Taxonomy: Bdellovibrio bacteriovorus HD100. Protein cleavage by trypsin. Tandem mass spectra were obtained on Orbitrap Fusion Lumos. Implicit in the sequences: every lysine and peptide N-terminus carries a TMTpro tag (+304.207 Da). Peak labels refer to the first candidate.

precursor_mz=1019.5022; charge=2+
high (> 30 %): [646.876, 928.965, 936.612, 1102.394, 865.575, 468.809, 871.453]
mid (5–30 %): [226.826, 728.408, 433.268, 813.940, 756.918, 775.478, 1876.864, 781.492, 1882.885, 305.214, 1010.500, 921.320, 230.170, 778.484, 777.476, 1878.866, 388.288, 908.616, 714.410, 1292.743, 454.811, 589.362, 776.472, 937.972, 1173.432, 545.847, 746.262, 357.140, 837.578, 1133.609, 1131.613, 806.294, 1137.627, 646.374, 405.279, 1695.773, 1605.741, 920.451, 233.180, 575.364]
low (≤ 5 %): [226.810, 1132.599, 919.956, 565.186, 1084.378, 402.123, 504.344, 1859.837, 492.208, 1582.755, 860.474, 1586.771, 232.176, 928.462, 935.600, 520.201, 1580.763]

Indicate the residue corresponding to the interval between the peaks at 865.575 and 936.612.
Gap 71.037: alanine (A), residue mass 71.037.

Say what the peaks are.
| m/z | ion |
|---|---|
| 305.21 | intact tag |
| 357.14 | PGSD internal |
| 402.12 | GNDD internal |
| 405.28 | a1 |
| 433.27 | b1 |
| 504.34 | KA internal |
| 520.20 | PGSDY internal |
| 565.19 | y5-H2O |
| 589.36 | b6++ |
| 646.88 | b7++ |
| 728.41 | b8++ |
| 746.26 | y6 |
| 756.92 | b9++ |
| 813.94 | b10++ |
| 837.58 | a2 |
| 865.58 | b2 |
| 871.45 | b11++ |
| 908.62 | a3 |
| 919.96 | b12-H2O++ |
| 920.45 | b12-NH3++ |
| 928.97 | b12++ |
| 936.61 | b3 |
| 1010.50 | prec-H2O++ |
| 1084.38 | y10-H2O |
| 1102.39 | y10 |
| 1173.43 | y11 |
| 1292.74 | b7 |
| 1605.74 | y12 |

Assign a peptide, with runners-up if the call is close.
- QKAPGSDYGNDDY - 0.99